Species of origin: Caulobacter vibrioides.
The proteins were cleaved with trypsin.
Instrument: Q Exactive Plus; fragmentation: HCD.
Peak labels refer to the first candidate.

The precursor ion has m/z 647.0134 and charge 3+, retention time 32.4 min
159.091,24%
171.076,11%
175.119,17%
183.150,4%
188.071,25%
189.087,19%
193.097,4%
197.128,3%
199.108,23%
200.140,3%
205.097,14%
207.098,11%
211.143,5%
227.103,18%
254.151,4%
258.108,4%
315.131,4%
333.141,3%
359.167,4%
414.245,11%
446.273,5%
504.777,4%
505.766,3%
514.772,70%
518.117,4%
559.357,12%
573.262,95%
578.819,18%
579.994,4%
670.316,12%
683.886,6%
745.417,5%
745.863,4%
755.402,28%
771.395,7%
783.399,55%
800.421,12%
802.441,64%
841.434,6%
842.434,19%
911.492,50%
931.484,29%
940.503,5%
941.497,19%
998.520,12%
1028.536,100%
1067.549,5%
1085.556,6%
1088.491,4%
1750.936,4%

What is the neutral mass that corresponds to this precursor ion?
From (m/z − 1.00728) × 3 we get 1938.018 Da.

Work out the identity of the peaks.
y(1) = 175.119, int PL-CO = 183.150, int PE-CO = 199.108, int PL = 211.143, int PE = 227.103, b(3) = 359.167, y(4) = 446.273, b(9) 2+ = 504.777, y(10)-H2O 2+ = 505.766, y(10) 2+ = 514.772, y(5) = 559.357, b(5) = 573.262, y(11) 2+ = 578.819, b(6) = 670.316, y(13) 2+ = 683.886, y(7) = 745.417, a(7) = 755.402, b(7) = 783.399, y(8) = 802.441, b(8) = 911.492, y(9) = 931.484, y(10) = 1028.536

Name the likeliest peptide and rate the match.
{"SDRVDPLKPEGGELASLR": "very high, 99%"}

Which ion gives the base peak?
That's y(10) at m/z 1028.536, in other words the last 10 residues (PEGGELASLR), charge 1+.

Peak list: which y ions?
y1, y4, y5, y7, y8, y9, y10, y11 and y13.

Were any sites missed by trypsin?
Missed cleavage count: 1; located after R3.